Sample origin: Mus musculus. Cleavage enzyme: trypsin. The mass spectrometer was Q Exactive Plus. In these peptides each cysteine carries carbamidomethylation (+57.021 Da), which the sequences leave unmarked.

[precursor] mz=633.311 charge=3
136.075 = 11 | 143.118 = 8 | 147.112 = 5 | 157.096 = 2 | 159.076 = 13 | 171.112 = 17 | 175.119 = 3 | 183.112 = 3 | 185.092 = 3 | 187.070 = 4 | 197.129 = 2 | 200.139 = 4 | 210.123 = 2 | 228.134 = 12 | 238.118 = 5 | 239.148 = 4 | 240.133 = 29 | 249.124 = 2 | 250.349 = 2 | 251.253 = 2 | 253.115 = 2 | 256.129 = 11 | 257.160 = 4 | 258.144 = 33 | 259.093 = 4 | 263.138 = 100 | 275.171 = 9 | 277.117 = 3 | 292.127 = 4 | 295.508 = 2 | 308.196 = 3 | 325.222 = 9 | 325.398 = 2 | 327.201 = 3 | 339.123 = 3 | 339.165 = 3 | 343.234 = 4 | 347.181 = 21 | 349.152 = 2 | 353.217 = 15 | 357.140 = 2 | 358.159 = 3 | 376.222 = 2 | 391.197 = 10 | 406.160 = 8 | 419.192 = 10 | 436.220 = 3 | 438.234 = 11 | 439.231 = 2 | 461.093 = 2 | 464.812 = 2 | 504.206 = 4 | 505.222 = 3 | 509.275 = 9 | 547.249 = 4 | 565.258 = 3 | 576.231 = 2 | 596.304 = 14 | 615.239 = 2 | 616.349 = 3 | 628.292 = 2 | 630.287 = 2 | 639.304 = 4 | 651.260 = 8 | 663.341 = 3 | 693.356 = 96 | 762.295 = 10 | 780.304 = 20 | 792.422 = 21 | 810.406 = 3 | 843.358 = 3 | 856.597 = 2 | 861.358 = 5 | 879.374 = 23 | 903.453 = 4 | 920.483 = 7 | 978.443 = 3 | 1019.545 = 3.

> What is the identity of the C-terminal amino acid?
Lysine, symbol K.

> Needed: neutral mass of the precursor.
It comes to 1896.911 Da, via (m/z − 1.00728) × 3.

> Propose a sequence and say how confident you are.
N(+0.98)ASTFEEVVQVPSAYQK, firm

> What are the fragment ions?
693.356: y6
258.144: y2-NH3
879.374: b8
347.181: y6++
792.422: y7
780.304: b7
596.304: y5
159.076: a2
228.134: internal VQ
256.129: internal PSA
136.075: immonium Y
438.234: y3
762.295: b7-H2O
419.192: internal PSAY
509.275: y4
275.171: y2
651.260: b6
406.160: internal FEE
920.483: y8
238.118: internal PSA-H2O
147.112: y1
861.358: b8-H2O
257.160: y2-H2O
504.206: b5-H2O
547.249: internal PSAYQ
903.453: y8-NH3
292.127: internal YQ
200.139: internal VQ-CO
259.093: internal EE
187.070: b2
277.117: internal FE
1019.545: y9
978.443: b9
185.092: internal PS
358.159: internal EEV
327.201: internal VVQ
249.124: internal TF
157.096: internal PS-CO
357.140: b4-H2O
197.129: internal VP

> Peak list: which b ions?
b2, b6, b7, b8 and b9.